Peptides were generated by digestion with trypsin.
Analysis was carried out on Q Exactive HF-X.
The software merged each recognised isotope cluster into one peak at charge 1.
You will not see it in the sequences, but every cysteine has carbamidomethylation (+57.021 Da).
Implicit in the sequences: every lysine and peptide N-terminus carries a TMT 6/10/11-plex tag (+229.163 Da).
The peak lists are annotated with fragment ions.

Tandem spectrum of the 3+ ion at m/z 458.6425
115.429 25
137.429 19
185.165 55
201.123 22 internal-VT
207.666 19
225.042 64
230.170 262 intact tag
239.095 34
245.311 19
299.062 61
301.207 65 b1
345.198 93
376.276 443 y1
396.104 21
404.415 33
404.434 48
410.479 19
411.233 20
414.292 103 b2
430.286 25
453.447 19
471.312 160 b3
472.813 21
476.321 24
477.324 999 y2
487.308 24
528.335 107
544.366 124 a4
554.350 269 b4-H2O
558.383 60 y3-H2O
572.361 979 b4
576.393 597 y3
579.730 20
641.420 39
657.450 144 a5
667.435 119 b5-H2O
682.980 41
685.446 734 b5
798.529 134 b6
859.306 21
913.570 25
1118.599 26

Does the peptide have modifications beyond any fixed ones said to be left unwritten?
No, none to report.

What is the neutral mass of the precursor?
1372.906 Da; that is (m/z − 1.00728) times 3.

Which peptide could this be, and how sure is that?
1. AIGTLIVTK: confident

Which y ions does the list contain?
y1, y2 and y3.

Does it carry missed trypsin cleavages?
No site was missed.

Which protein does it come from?
Protein-glutamine gamma-glutamyltransferase K (TGM1, P22735), residues 522 to 530.